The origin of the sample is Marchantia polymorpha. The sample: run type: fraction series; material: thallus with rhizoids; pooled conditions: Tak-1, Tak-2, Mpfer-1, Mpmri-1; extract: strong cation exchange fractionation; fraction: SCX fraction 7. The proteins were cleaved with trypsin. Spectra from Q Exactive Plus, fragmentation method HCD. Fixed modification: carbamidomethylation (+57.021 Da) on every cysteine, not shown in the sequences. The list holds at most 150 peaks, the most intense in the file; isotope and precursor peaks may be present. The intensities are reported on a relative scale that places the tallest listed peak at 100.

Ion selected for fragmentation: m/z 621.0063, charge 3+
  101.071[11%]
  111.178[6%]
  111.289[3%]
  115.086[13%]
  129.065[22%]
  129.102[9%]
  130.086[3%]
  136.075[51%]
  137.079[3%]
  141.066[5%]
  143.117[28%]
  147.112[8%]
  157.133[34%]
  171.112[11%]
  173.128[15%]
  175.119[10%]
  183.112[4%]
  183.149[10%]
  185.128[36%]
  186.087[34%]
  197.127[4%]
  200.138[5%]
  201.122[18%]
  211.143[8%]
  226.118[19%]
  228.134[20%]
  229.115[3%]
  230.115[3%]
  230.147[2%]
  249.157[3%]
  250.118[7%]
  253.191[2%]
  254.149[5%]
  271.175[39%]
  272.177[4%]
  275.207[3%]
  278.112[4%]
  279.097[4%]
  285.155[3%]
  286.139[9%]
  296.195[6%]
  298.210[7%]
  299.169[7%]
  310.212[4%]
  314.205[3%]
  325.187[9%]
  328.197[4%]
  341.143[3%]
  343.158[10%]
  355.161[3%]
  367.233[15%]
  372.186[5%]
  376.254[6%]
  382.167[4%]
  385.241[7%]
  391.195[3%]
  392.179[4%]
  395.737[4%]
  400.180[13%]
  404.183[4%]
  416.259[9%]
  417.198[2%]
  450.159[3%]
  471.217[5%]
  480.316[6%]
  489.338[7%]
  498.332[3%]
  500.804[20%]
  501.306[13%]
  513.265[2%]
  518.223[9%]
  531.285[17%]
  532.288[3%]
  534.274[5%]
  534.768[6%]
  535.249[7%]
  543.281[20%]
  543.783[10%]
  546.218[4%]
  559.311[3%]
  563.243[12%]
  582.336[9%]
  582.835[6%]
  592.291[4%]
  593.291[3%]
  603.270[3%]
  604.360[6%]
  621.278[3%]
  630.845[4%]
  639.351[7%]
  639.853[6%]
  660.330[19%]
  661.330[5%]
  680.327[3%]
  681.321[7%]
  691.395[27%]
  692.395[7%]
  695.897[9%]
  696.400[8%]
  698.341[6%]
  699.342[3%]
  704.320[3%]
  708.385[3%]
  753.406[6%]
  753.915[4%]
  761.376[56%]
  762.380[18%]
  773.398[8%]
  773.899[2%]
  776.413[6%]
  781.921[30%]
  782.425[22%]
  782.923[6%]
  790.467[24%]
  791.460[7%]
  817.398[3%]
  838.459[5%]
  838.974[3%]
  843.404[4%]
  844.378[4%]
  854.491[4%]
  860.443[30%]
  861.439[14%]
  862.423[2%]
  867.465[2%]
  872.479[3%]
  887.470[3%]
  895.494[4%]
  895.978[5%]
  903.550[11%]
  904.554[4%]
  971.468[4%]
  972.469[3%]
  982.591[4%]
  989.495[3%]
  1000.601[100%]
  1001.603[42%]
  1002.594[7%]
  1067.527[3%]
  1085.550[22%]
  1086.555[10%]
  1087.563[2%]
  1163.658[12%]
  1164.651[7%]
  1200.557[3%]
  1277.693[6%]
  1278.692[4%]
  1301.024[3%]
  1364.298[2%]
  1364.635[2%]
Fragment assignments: 147.112 y1, 275.207 y2, 376.254 y3, 489.338 y4, 604.360 y5, 691.395 y6, 790.467 y7, 395.737 y7++, 903.550 y8, 1000.601 y9, 500.804 y9++, 1163.658 y10, 582.336 y10++, 1277.693 y11, 639.351 y11++, 695.897 y12++, 753.406 y13++, 781.921 y14++, 838.459 y15++, 559.311 y15+++, 895.494 y17++, 129.065 b2, 186.087 b3, 299.169 b4, 471.217 b6, 698.341 b8, 129.102 y1-H2O, 130.086 y1-NH3, 982.591 y9-H2O, 630.845 y11-NH3++, 773.398 y14-NH3++, 680.327 b8-H2O, 681.321 b8-NH3, 843.404 b9-H2O, 844.378 b9-NH3, 101.071 a2, 271.175 a4, 143.117 internal-GL-CO, 171.112 internal-GL, 183.149 internal-PL-CO, 200.138 internal-LN-CO, 201.122 internal-DL-CO, 211.143 internal-PL, 228.134 internal-LN, 229.115 internal-DL, 230.147 internal-TK, 250.118 internal-NY-CO, 278.112 internal-NY, 285.155 internal-GGLG, 286.139 internal-LGD, 310.212 internal-PLV, 343.158 internal-DLN, 391.195 internal-LNY, 400.180 internal-GDLN, 417.198 internal-SDLT, 136.075 imm(Y), 137.079 imm(Y) isotope, 272.177 a4 isotope, 501.306 y9++ isotope, 582.835 y10++ isotope, 639.853 y11++ isotope, 692.395 y6 isotope, 696.400 y12++ isotope, 699.342 b8 isotope, 753.915 y13++ isotope, 773.899 y14-NH3++ isotope, 782.425 y14++ isotope, 782.923 y14++ 2nd isotope, 904.554 y8 isotope, 1001.603 y9 isotope, 1164.651 y10 isotope, 1278.692 y11 isotope
Hits:
1. AGGLGDLNYPLVSDLTKK (prob. 99%)
Modified residues: none | Theoretical neutral mass: 1859.9993 Da | Mass error: -1.2 ppm | Explained intensity: 57% | Backbone bonds with an ion: 17 of 17 | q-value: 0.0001